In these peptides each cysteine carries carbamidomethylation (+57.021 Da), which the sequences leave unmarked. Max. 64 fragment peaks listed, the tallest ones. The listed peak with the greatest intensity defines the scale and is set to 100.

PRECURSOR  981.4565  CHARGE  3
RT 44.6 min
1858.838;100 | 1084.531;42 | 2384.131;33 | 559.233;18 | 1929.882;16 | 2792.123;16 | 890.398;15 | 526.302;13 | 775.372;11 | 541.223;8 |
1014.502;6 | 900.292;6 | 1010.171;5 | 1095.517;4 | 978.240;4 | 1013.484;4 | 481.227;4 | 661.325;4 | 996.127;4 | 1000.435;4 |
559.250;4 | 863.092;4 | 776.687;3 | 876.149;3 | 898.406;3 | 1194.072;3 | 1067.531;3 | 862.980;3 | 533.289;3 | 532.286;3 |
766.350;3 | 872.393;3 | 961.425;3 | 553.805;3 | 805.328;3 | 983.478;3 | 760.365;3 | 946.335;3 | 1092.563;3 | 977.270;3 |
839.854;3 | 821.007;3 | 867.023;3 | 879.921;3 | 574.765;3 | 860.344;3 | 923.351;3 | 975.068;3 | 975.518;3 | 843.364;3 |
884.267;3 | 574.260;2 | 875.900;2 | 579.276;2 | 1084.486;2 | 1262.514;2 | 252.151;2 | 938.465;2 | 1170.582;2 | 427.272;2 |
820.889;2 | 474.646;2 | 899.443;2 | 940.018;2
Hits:
1. TEAEGAPPFLAPPPASFDWADGGEASAQR (prob. 90%)
Elemental formula: C131H188N34O44; Error: -1.4 ppm; Matched intensity: 65%; Bond coverage: 10 of 28; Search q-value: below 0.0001; Protein: histidine kinase (ntrY, A0A0H3C8W0); Neutral mass: 2941.348 Da
What each peak is: y18 at 1858.838, b11 at 1084.531, y23 at 2384.131, b6 at 559.233, y19 at 1929.882, y9 at 890.398, internal-PPFLA at 526.302, y8 at 775.372, b6-H2O at 541.223, y21++ at 1095.517, b10 at 1013.484, y10++ at 481.227, y6 at 661.325, y5 at 532.286, y9-H2O at 872.393, y10 at 961.425, y11++ isotope at 574.765, y11++ at 574.260

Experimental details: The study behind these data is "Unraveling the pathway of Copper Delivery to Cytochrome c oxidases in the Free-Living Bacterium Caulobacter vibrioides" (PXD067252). The sample was sourced from Caulobacter vibrioides NA1000. The study examines how Caulobacter vibrioides delivers copper to its aa3-type and cbb3-type cytochrome c oxidases, including the roles of the FixI ATPase, the PccA chaperone, CtaG and the outer membrane receptor TccA. Label-free proteomics compared whole-cell proteomes of wild type and Cu-trafficking or oxidase mutants, and of cells grown aerobically or microaerobically in PYE medium. The protein sample was treated with trypsin for digestion. Mass spectrometer used: timsTOF Pro.